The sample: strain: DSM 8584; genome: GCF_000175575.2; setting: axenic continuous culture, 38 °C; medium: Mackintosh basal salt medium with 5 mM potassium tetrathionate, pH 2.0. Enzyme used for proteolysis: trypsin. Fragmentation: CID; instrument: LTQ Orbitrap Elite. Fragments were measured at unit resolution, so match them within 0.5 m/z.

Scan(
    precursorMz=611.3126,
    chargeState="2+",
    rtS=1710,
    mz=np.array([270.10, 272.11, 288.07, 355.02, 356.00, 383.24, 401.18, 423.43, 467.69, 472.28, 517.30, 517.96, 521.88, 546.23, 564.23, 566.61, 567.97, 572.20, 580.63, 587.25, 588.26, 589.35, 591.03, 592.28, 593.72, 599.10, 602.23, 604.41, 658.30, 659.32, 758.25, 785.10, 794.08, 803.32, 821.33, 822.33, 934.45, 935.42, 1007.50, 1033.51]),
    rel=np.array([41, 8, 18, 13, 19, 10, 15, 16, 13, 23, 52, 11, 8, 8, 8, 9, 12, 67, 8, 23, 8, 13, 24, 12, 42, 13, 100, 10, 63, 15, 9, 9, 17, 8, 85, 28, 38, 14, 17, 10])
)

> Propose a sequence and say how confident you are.
STVLYADTSHK
Posterior probability: 0.99

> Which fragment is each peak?
* 472.28 = y4
* 587.25 = y5
* 658.30 = y6
* 821.33 = y7
* 934.45 = y8
* 467.69 = y8^2+
* 1033.51 = y9
* 517.30 = y9^2+
* 567.97 = y10^2+
* 288.07 = b3
* 401.18 = b4
* 564.23 = b5
* 803.32 = y7-H2O
* 270.10 = b3-H2O
* 383.24 = b4-H2O
* 546.23 = b5-H2O
* 602.23 = precursor-H2O^2+
* 588.26 = y5 isotope
* 659.32 = y6 isotope
* 822.33 = y7 isotope
* 935.42 = y8 isotope

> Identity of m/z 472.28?
m/z 472.28 is y4: the last 4 residues (TSHK), charge 1+.

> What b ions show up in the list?
b3, b4 and b5.

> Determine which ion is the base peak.
The ion observed at m/z 602.23 is precursor-H2O^2+. It represents the whole peptide after loss of water.